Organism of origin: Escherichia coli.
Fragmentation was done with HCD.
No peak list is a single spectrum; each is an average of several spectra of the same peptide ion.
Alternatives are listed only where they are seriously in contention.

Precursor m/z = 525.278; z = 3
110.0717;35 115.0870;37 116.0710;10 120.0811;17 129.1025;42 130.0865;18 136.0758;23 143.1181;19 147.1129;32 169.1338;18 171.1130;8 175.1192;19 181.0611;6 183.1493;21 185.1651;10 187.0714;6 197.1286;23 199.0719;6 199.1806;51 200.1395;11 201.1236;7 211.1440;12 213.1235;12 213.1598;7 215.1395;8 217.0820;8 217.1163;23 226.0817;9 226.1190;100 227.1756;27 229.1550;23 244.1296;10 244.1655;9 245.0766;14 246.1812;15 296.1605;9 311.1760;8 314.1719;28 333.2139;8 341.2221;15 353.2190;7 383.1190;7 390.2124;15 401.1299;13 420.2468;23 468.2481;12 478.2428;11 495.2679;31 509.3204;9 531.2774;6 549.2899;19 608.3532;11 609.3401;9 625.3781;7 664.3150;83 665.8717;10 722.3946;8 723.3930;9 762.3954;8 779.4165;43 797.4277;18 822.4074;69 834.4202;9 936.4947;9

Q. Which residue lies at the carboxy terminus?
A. Lysine, written K.

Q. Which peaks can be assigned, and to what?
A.
  147.1129 y1
  246.1812 y2
  333.2139 y3
  420.2468 y4
  549.2899 y5
  664.3150 y6
  834.4202 y8
  531.2774 y10 2+
  665.8717 y12 2+
  797.4277 b7
  129.1025 y1-H2O
  130.0865 y1-NH3
  229.1550 y2-NH3
  226.0817 b2-H2O
  495.2679 b4-H2O
  608.3532 b5-H2O
  722.3946 b6-H2O
  779.4165 b7-H2O
  390.2124 b7-H2O 2+

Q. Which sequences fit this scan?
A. {"ENLRLNGIDESSVK": "99%"}